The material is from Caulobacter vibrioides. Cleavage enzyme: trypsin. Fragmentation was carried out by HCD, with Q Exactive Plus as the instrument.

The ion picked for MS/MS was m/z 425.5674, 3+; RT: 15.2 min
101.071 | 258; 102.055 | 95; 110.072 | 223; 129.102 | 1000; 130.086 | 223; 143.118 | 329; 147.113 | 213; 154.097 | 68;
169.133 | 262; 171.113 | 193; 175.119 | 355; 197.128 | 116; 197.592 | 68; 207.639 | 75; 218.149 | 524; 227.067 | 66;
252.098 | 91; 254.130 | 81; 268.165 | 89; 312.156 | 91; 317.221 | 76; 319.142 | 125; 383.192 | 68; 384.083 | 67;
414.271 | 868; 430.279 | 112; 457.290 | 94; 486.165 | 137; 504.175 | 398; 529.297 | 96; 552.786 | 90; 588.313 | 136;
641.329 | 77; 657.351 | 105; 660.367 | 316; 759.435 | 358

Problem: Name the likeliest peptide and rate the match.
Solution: VAGC(+57.02)KVTEGVVR
ID confidence: very strong, 99%

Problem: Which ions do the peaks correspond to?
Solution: 102.055 [immonium E] | 143.118 [a2] | 171.113 [b2] | 175.119 [y1] | 430.279 [y4] | 588.313 [y11^2+] | 660.367 [y6] | 759.435 [y7]